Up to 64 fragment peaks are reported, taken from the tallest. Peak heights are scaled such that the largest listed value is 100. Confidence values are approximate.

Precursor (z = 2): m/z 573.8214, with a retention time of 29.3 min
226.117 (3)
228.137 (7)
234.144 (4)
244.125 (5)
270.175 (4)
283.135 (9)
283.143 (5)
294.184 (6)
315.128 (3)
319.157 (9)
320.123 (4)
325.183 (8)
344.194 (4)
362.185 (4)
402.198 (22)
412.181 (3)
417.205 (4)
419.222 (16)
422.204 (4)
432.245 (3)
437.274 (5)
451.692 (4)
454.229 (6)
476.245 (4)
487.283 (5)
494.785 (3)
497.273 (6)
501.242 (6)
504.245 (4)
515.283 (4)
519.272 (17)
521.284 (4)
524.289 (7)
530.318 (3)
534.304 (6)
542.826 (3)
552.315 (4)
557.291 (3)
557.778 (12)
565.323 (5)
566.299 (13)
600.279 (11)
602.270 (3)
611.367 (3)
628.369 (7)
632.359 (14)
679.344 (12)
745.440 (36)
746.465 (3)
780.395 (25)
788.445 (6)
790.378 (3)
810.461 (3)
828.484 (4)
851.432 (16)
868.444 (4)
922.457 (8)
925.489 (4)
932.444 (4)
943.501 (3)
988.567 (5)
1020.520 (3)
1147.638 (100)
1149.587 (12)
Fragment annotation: 319.157 y3 +DGK | 432.245 y4 +I | 519.272 y5 +S | 632.359 y6 +I | 745.440 y7 +I | 437.274 y8^2+ +K | 988.567 y9 +D | 494.785 y9^2+ | 402.198 b4 | 515.283 b5 +I | 628.369 b6 +I | 828.484 b8 +SI | 943.501 b9 +D | 497.273 b5-H2O | 810.461 b8-H2O | 925.489 b9-H2O | 487.283 a5
Suggested sequence: TGDKIISIDGK
Probability correct: 95%
Monoisotopic mass: 1145.6292 Da | Mass error: -0.8 ppm | Explained intensity: 28% | Bonds covered: 8 of 10 | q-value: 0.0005 | Order taken from the database: T1-G2, G10-K11

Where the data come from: Organism of origin: Flavobacterium johnsoniae. Sample conditions: medium: CYE medium. The proteins underwent trypsin digestion. Instrument = timsTOF Pro.